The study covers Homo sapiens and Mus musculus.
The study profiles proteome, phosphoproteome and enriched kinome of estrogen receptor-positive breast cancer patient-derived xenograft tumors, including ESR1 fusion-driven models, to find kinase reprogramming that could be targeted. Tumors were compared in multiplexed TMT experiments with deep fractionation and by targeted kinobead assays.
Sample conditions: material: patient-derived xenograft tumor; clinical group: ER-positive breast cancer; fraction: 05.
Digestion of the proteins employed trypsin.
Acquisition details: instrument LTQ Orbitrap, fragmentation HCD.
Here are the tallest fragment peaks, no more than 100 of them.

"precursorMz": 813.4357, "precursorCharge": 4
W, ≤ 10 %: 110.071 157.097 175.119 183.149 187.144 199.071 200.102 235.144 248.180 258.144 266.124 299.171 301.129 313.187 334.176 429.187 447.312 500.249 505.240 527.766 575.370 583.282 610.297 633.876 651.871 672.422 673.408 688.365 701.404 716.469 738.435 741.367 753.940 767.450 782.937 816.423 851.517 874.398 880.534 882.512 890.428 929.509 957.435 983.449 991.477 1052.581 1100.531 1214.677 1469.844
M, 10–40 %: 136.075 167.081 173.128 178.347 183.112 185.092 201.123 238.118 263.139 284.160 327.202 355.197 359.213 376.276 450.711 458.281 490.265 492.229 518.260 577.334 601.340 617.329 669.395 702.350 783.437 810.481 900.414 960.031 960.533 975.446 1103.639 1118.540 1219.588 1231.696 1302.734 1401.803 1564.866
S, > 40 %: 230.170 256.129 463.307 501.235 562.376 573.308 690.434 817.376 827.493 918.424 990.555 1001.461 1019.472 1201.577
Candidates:
1) (tmt)-EVDEDTTVTIPSAVYVAQLYHQVSK(tmt), 99%
Modified residues: a TMT 6/10/11-plex tag on the N-terminus and a TMT 6/10/11-plex tag on K25 | Formula: C140[13C]8H234N32[15N]2O47 | Theoretical neutral mass: 3249.7175 Da | Cleavages seen: 21 of 24 | From protein: Kinetochore protein Spc24 (SPC24, Q8NBT2) | Location: 124-148 | Taxon: Homo sapiens | Order taken from the database: P11-V14
Assigned peaks: {"110.071": "immonium H", "136.075": "immonium Y", "157.097": "internal PS-CO", "167.081": "internal PS-H2O", "173.128": "internal TV-CO", "183.112": "internal TV-H2O", "185.092": "internal PS", "200.102": "internal AQ", "201.123": "internal TV", "230.170": "cleaved tag", "235.144": "internal VY-CO", "238.118": "internal PSA-H2O", "256.129": "internal PSA", "258.144": "internal SAV", "263.139": "internal VY", "266.124": "internal HQ", "299.171": "internal VAQ", "301.129": "internal YH", "313.187": "internal AQL", "334.176": "internal AVY", "355.197": "internal PSAV", "359.213": "b1", "376.276": "y1", "429.187": "internal YHQ", "458.281": "b2", "463.307": "y2", "518.260": "internal PSAVY", "562.376": "y3", "573.308": "b3", "617.329": "internal PSAVYV", "651.871": "y9++", "672.422": "y4-H2O", "673.408": "y4-NH3", "690.434": "y4", "701.404": "y10++", "702.350": "b4", "782.937": "y11++", "817.376": "b5", "827.493": "y5", "890.428": "a6", "900.414": "b6-H2O", "918.424": "b6", "960.031": "y15++", "960.533": "y15++ 13C", "990.555": "y6", "991.477": "a7", "1001.461": "b7-H2O", "1019.472": "b7", "1100.531": "b8-H2O", "1103.639": "y7", "1118.540": "b8", "1201.577": "b9-H2O", "1214.677": "y8-NH3", "1219.588": "b9", "1231.696": "y8", "1302.734": "y9", "1401.803": "y10", "1564.866": "y11"}